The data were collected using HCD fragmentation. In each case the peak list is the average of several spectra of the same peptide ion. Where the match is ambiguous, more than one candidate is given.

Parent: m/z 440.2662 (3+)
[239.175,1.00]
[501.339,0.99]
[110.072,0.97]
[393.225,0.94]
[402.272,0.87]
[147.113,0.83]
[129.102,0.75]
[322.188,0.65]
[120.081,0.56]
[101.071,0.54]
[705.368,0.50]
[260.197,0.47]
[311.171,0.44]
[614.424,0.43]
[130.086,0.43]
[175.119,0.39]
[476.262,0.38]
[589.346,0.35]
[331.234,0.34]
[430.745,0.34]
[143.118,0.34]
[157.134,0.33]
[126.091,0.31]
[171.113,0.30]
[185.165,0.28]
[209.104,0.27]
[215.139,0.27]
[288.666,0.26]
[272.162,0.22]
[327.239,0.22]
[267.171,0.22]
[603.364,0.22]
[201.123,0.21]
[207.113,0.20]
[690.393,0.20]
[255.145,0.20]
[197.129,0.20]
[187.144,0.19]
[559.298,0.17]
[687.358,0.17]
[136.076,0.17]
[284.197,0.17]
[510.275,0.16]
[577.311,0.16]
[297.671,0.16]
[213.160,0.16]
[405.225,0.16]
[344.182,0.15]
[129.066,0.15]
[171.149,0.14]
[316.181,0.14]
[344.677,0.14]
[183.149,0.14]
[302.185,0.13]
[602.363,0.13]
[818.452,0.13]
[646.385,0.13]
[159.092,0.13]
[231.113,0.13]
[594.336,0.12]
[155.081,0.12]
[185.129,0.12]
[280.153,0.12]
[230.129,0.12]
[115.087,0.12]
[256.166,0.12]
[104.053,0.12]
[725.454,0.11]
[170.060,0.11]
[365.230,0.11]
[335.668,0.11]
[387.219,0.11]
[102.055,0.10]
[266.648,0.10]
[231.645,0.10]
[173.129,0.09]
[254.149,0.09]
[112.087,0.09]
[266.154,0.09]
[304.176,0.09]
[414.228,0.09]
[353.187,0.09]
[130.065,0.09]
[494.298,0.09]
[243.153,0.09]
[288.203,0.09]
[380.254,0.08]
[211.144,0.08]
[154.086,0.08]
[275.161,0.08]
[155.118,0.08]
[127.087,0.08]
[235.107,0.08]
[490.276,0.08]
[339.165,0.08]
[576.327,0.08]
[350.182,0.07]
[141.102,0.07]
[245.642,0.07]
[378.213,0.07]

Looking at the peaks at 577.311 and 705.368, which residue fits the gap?
Peak-to-peak difference 128.057; matches glutamine (Q), residue mass 128.059.

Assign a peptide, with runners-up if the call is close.
ALHAPSQIVAAIK
How sure: very strong

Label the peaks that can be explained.
y1 +K = 147.11 | y2 +I = 260.20 | y3 +A = 331.23 | y4 +A = 402.27 | y5 +V = 501.34 | y6 +I = 614.42 | b2 +AL = 185.13 | b3 +H = 322.19 | b4 +A = 393.23 | b5 +P = 490.28 | b5^2 = 245.64 | b6 +S = 577.31 | b7 +Q = 705.37 | b7^2 = 353.19 | b8 +I = 818.45 | y1-18 = 129.10 | y1-17 = 130.09 | y7-17 = 725.45 | b3-18 = 304.18 | b6-18 = 559.30 | b6-18^2 = 280.15 | b7-18 = 687.36 | b7-18^2 = 344.18 | b7-17^2 = 344.68 | a2 = 157.13 | a4 = 365.23 | int AAI = 256.17 | int IVA = 284.20 | imm Q = 101.07 | imm H = 110.07

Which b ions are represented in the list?
b2, b3, b4, b5, b6, b7 and b8.